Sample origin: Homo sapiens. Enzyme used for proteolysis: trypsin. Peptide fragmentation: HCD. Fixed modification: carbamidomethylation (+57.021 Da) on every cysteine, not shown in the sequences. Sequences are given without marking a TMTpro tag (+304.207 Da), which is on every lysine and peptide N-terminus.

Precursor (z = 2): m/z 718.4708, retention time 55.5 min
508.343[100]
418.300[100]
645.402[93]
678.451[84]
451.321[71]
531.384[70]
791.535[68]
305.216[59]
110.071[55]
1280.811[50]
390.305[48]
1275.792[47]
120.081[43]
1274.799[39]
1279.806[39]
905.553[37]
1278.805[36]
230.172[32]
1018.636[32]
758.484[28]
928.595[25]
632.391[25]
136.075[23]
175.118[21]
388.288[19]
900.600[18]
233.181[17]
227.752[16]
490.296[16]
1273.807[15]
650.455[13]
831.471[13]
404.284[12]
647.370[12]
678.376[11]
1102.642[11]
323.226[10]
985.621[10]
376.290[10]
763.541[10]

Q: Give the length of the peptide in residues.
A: 7 amino acid residues.

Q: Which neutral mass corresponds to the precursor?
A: 1434.927 Da, obtained as 2 × (m/z − 1.00728).

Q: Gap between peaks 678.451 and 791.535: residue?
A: Gap 113.084: leucine or isoleucine (L/I), residue mass 113.084.

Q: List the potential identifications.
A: IIFLHGK - 0.99

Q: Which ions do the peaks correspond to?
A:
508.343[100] [y(2)]
418.300[100] [b(1)]
645.402[93] [y(3)]
678.451[84] [b(3)]
451.321[71] [y(1)]
531.384[70] [b(2)]
791.535[68] [b(4)]
305.216[59] [whole tag]
110.071[55] [imm(H)]
1280.811[50] [none]
390.305[48] [a(1)]
1275.792[47] [none]
120.081[43] [imm(F)]
1274.799[39] [none]
1279.806[39] [none]
905.553[37] [y(5)]
1278.805[36] [none]
230.172[32] [none]
1018.636[32] [y(6)]
758.484[28] [y(4)]
928.595[25] [b(5)]
632.391[25] [none]
136.075[23] [none]
175.118[21] [none]
388.288[19] [none]
900.600[18] [a(5)]
233.181[17] [none]
227.752[16] [none]
490.296[16] [none]
1273.807[15] [none]
650.455[13] [a(3)]
831.471[13] [none]
404.284[12] [none]
647.370[12] [none]
678.376[11] [none]
1102.642[11] [none]
323.226[10] [none]
985.621[10] [b(6)]
376.290[10] [none]
763.541[10] [a(4)]

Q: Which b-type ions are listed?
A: b1, b2, b3, b4, b5 and b6.

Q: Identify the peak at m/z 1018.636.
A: The ion at m/z 1018.636 is y(6), corresponding to the last 6 residues (IFLHGK), charge 1+.